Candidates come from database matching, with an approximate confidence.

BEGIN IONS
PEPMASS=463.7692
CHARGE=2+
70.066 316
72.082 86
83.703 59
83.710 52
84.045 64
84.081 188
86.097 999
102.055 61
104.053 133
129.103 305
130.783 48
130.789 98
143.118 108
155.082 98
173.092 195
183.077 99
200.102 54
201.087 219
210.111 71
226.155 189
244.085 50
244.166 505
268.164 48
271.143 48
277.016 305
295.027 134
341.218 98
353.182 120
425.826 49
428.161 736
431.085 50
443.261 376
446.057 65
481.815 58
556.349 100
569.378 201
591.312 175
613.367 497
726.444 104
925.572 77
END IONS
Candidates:
1. EALGIAQPK - 0.99
Calculated monoisotopic mass: 925.5233 Da
Intensity explained: 61%
Source protein: 26S proteasome regulatory subunit 8 (PSMC5, P62195)
Species: Homo sapiens
Observed mass: 925.524 Da
Explained peaks: 244.17 [y2], 443.26 [y4], 556.35 [y5], 613.37 [y6], 726.44 [y7], 201.09 [b2], 129.10 [y1-H2O], 226.16 [y2-H2O], 183.08 [b2-H2O], 353.18 [b4-H2O], 102.06 [a1], 173.09 [a2], 200.10 [AQ internal], 70.07 [imm(P)], 84.05 [imm(E-H2O)], 84.08 [imm(K-NH3)], 86.10 [imm(L/I)]

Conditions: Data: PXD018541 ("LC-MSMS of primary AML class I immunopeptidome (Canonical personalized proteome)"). The sample was taken from Homo sapiens. Recorded for this sample: material: leukemic blasts; clinical group: acute myeloid leukemia; extract: MHC class I peptides. The spectra come from peptides that were not subjected to protease digestion. Data acquired on Q Exactive HF.